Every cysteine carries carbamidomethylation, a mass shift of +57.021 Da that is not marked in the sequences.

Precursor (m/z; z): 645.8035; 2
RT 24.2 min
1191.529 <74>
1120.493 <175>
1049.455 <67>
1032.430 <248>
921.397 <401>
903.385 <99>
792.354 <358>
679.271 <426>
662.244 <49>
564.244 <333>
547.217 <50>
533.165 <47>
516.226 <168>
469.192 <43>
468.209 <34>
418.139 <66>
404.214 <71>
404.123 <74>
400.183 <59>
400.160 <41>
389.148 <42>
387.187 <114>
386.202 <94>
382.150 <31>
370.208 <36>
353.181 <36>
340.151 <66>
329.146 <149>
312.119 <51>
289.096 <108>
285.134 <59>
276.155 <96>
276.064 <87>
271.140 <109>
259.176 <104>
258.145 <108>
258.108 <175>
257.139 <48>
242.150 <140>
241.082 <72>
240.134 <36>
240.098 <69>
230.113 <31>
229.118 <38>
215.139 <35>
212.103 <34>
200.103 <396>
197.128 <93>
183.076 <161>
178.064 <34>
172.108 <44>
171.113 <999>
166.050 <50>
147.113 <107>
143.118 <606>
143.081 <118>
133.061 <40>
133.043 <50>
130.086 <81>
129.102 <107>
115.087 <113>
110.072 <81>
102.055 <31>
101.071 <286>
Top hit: VAAQEIDCQEK
Confidence: high
PTMs: only the fixed ones; Elemental formula: C52H87N15O21S; Intensity explained: 87%; Backbone bonds with an ion: 10 of 10; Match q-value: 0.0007; Measured neutral mass: 1289.592 Da; Peptide ends: one end was not made by the enzyme; Residues the ladder does not order: none
Annotated peaks:
171.11 → b2
143.12 → a2
679.27 → y5
921.40 → y7
200.10 → internal AQ
792.35 → y6
564.24 → y4
101.07 → Q immonium
1032.43 → y8-17
258.11 → internal QE
1120.49 → y9
516.23 → y8-18(2+)
329.15 → internal AQE
242.15 → b3
143.08 → internal AA
387.19 → y3-17
115.09 → internal AA-28
271.14 → internal AAQ
289.10 → internal CQ
258.15 → y2-18
147.11 → y1
129.10 → y1-18
903.39 → y7-18
276.16 → y2
386.20 → y3-18
276.06 → internal DC
130.09 → y1-17
1191.53 → y10
404.12 → internal DCQ
404.21 → y3
240.10 → internal QE-18
1049.46 → y8
418.14 → internal CQE
400.18 → internal AAQE
547.22 → y4-17
133.04 → C(cam) immonium
662.24 → y5-17
533.17 → internal DCQE
172.11 → internal AQ-28
389.15 → internal IDC
229.12 → internal ID
370.21 → b4
353.18 → b4-17
102.06 → E immonium
230.11 → internal QE-28

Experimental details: Organism(s): Synechococcus elongatus PCC 7942 = FACHB-805. Conditions of this sample: strain: PCC 7942; material: isolated thylakoid membranes; genotype: wild type; medium: BG11; treatment: growth light (40 µmol photons m-2 s-1); time: 14 days. The proteins were cleaved with trypsin. The mass spectrometer used for acquisition was Q Exactive.